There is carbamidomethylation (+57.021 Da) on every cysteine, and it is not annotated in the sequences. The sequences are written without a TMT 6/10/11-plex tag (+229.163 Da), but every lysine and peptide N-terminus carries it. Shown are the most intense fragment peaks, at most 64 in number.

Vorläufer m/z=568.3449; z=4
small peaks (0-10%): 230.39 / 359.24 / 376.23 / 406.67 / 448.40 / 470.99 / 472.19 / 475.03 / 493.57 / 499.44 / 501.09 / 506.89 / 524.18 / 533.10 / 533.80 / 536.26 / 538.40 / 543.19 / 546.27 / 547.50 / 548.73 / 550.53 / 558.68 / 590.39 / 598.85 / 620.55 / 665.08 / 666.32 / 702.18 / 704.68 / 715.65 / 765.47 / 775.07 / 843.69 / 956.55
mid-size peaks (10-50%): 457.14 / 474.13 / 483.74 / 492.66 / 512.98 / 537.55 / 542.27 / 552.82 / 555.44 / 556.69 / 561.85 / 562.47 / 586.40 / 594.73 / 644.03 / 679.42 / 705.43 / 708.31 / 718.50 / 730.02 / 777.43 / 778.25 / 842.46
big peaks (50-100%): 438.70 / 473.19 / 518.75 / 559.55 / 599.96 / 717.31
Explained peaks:
376.23 y1
473.19 y2 or b2
483.74 b7-H2O++
492.66 b7++
542.27 b8++ or a3
598.85 b9++
599.96 y12+++
644.03 y7++
679.42 y8++
717.31 y4
718.50 y4 isotope
730.02 y9++
777.43 b10++
956.55 y13++
Proposed sequence: ENPNQTAVIKPFPK - 99%
Modified residues: only the fixed ones
Theoretical neutral mass: 2269.3403 Da
Bond coverage: 8 of 13
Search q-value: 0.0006
Measured neutral mass: 2269.350 Da

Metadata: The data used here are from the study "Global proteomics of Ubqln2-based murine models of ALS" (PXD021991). The study covers Homo sapiens and Mus musculus. The sample: material: hippocampus; tmt channels: Ubqln2 knockout and wild type littermates mixed; method: TMT10-plex SPS-MS3, Orbitrap Fusion; fraction: 2. The sample was digested using trypsin. Frag. method: CID. Fragment m/z values are accurate only to about 0.5.